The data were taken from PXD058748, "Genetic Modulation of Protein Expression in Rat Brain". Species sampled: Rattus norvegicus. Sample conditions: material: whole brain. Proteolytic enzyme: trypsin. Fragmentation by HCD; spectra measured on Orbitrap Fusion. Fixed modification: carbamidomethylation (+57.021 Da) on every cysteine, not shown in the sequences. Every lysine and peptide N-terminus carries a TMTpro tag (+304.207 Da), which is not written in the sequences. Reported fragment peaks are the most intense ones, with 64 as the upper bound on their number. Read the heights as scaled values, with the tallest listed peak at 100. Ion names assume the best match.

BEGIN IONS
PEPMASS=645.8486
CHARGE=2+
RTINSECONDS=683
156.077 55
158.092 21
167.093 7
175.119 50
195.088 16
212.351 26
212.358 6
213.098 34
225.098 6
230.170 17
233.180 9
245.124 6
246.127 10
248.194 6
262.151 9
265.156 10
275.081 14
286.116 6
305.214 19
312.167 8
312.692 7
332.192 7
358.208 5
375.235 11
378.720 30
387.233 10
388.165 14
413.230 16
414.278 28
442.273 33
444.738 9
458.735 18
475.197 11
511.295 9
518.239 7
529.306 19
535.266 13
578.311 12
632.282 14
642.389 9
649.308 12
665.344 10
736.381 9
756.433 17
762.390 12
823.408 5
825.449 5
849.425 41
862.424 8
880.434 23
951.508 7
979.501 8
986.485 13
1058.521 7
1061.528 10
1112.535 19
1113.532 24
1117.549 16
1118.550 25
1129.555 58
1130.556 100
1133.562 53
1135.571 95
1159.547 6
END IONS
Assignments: 158.09 [y1-NH3], 175.12 [y1], 245.12 [y2-NH3], 262.15 [y2], 305.21 [whole tag], 358.21 [y3-NH3], 375.24 [y3], 378.72 [b4 2+], 388.17 [int LNC], 414.28 [a1], 442.27 [b1], 458.74 [b5 2+], 475.20 [int SLNC], 511.30 [b2-H2O], 518.24 [y4-NH3], 529.31 [b2], 535.27 [y4], 632.28 [y5-NH3], 642.39 [b3], 649.31 [y5], 756.43 [b4], 762.39 [y6], 849.43 [y7]
Call: HSLNCLSR (0.99)
PTMs: only the fixed ones
Chemical formula: C47[13C]7H92N16[15N]2O16S
Share of listed intensity explained: 34%
From protein: Glutathione S-transferase LANCL1 (Lancl1, Q9QX69)
Precursor neutral mass: 1289.683 Da
Order taken from the database: none